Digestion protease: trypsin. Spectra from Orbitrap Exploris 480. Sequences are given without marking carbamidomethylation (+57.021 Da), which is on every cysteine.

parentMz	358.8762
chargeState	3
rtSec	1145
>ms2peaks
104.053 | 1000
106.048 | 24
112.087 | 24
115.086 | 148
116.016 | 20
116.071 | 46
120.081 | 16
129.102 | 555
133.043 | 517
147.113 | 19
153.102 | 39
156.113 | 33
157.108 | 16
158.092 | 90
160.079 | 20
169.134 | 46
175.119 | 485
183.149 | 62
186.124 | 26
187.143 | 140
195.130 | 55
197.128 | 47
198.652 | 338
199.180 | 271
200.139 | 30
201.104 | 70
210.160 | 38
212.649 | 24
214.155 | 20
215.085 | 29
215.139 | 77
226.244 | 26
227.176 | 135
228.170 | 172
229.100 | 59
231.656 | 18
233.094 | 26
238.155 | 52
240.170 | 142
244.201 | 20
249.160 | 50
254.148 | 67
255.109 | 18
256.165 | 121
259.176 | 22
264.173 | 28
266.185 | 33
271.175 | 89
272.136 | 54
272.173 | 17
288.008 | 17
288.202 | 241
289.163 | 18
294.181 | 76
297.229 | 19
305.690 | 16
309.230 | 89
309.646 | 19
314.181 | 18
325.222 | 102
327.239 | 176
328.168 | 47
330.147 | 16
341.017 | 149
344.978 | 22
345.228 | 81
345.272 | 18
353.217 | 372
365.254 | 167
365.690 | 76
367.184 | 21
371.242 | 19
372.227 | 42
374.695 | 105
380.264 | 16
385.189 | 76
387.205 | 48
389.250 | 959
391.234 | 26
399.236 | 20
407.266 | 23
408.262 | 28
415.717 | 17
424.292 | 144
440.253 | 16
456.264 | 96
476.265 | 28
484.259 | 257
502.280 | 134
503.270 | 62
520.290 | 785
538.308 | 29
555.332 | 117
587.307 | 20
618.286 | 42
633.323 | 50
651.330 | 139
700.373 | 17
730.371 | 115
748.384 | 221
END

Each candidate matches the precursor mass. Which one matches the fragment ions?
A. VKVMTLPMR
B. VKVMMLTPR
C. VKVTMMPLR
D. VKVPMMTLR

The answer is D. A count of matched b and y ions gives 5 for A, 6 for B, 6 for C and 13 for D.

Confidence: almost certain
Matched peaks: 104.05 is imm M; 112.09 is imm R-NH3; 157.11 is y1-H2O; 158.09 is y1-NH3; 169.13 is internal VP-CO; 175.12 is y1; 186.12 is y3-H2O²⁺; 187.14 is internal TL-CO; 195.13 is y3²⁺; 197.13 is internal VP; 201.10 is internal PM-CO; 210.16 is b2-H2O; 212.65 is b4²⁺; 215.09 is internal MT-H2O; 215.14 is internal TL; 228.17 is b2; 229.10 is internal PM; 233.09 is internal MT; 271.18 is y2-NH3; 288.20 is y2; 309.23 is b3-H2O; 325.22 is internal KVP; 327.24 is b3; 328.17 is internal VPM; 365.69 is y6-H2O²⁺; 371.24 is y3-H2O; 372.23 is y3-NH3; 374.70 is y6²⁺; 389.25 is y3; 407.27 is b4-NH3; 415.72 is y7-NH3²⁺; 424.29 is b4; 456.26 is internal KVPM; 502.28 is y4-H2O; 520.29 is y4; 538.31 is b5-NH3; 555.33 is b5; 633.32 is y5-H2O; 651.33 is y5; 730.37 is y6-H2O; 748.38 is y6